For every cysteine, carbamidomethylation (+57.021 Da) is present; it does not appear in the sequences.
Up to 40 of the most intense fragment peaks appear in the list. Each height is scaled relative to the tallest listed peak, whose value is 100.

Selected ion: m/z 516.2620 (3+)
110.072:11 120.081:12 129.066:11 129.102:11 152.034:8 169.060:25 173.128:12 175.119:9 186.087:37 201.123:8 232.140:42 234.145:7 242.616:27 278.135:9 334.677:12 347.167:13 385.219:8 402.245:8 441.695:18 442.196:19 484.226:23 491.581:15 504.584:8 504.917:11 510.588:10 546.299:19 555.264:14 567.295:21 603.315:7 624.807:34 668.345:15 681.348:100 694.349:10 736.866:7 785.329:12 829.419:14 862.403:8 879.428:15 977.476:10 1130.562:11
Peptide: GQLDRPPDLAHDGR [99%]
Chemical formula: C64H103N23O22 | Share of listed intensity explained: 67% | Cleavages seen: 10 of 13 | Protein: Polyamine deacetylase HDAC10 (HDAC10, Q969S8) | Taxon: Homo sapiens | Precursor neutral mass: 1545.764 Da | Order taken from the database: G1-Q2, P6-D8
Labelled peaks:
H immonium	110.07
b2-NH3	169.06
y1	175.12
b2	186.09
y2	232.14
y4++	242.62
y5++	278.14
y6++	334.68
y3	347.17
int. LDR	385.22
y4	484.23
precursor-NH3+++	510.59
y5	555.26
y10++	567.30
y11++	624.81
y6	668.35
y12++	681.35
y13-NH3++	736.87
b8-NH3	862.40
b8	879.43
y9	977.48

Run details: Derived from Homo sapiens. Tandem mass spectra were obtained by HCD.